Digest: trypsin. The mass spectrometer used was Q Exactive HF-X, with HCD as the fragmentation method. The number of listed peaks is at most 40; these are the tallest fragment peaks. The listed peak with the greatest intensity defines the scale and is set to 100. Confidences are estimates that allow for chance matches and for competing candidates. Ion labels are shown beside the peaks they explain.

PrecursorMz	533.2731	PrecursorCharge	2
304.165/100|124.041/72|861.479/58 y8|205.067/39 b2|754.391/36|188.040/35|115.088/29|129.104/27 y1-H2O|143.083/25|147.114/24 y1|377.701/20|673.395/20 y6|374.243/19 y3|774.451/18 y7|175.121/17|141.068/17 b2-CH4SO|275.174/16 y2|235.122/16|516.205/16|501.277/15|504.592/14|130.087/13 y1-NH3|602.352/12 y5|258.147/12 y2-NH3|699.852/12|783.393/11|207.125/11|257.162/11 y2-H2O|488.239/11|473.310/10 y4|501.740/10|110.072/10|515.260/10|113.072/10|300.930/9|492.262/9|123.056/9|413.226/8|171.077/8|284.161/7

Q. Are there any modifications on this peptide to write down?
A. Yes, namely oxidation on M2.

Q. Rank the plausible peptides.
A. GM[Oxidation]STAEVVQK
Reliability: 99%

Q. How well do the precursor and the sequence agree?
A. Calc. m/z 533.2659, error +13.5 ppm.

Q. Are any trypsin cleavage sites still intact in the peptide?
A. No missed sites.